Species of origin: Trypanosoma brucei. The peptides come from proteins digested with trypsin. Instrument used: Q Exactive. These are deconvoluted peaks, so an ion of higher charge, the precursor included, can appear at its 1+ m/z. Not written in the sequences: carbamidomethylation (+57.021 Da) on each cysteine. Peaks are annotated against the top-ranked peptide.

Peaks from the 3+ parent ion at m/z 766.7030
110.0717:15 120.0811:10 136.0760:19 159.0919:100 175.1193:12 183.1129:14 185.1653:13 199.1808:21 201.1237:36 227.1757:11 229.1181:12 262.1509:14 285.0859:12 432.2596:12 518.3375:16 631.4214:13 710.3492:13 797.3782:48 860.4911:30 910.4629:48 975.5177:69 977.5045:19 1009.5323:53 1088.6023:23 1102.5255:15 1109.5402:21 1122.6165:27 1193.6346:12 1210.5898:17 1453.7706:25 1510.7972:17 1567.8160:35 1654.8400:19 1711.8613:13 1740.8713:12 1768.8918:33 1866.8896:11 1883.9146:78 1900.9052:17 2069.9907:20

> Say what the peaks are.
175.12 is y1, 432.26 is y3, 710.35 is y5, 797.38 is y6, 910.46 is y7, 1009.53 is y8, 1122.62 is y9, 1453.77 is y12, 1510.80 is y13, 1567.82 is y14, 1654.84 is y15, 1711.86 is y16, 1768.89 is y17, 1883.91 is y18, 2069.99 is y19, 229.12 is b2, 201.12 is a2, 136.08 is Y immonium, 159.09 is W immonium

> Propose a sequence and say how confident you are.
1. EVWN(+0.98)GGSGGPYAIVLSYDKER (95%)

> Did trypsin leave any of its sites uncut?
The count is 1, after K19.